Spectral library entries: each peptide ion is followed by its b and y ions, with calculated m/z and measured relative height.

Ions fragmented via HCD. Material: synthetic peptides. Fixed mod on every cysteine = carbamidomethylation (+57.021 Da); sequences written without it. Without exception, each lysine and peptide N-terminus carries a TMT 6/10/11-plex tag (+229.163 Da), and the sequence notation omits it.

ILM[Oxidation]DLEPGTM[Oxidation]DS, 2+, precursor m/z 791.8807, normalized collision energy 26
1) 368.112|3 = y3
2) 469.160|1 = y4
3) 623.234|59 = y6
4) 718.401|4 = b4
5) 752.277|1 = y7
6) 831.485|8 = b5
7) 960.527|100 = b6
8) 1114.602|3 = b8
9) 1215.649|4 = b9

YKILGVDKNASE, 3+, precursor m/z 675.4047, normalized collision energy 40
1) 148.060|18 = y1
2) 235.092|11 = y2
3) 375.749|95 = b2^2+
4) 393.234|38 = b1
5) 432.291|88 = b3^2+
6) 488.833|67 = b4^2+
7) 517.344|55 = b5^2+
8) 566.878|18 = b6^2+
9) 624.392|100 = b7^2+
10) 750.491|29 = b2
11) 777.430|73 = y5
12) 803.021|17 = b8^2+
13) 816.490|16 = y11^2+
14) 863.576|16 = b3
15) 892.457|29 = y6
16) 976.660|13 = b4
17) 991.526|9 = y7
18) 1033.681|8 = b5
19) 1048.547|36 = y8
20) 1161.631|22 = y9
21) 1247.776|13 = b7
22) 1274.715|7 = y10

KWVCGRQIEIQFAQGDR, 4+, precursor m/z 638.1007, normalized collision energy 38
1) 175.119|100 = y1
2) 294.218|17 = b1^2+
3) 347.167|13 = y3
4) 387.257|11 = b2^2+
5) 415.915|11 = b6^3+
6) 436.792|11 = b3^2+
7) 458.601|2 = b7^3+
8) 475.226|15 = y4
9) 496.295|4 = b8^3+
10) 516.807|7 = b4^2+
11) 539.310|33 = b9^3+
12) 545.318|7 = b5^2+
13) 546.263|24 = y5
14) 577.004|9 = b10^3+
15) 587.428|9 = b1
16) 619.690|46 = b11^3+
17) 623.368|13 = b6^2+
18) 668.713|9 = b12^3+
19) 692.392|4 = b13^3+
20) 693.331|28 = y6
21) 792.428|9 = b16^3+
22) 808.461|20 = b9^2+
23) 821.390|15 = y7
24) 839.410|4 = y14^2+
25) 865.003|9 = b10^2+
26) 888.944|4 = y15^2+
27) 929.032|15 = b11^2+
28) 934.474|11 = y8
29) 981.984|4 = y16^2+
30) 1002.566|4 = b12^2+
31) 1063.517|7 = y9
32) 1176.601|7 = y10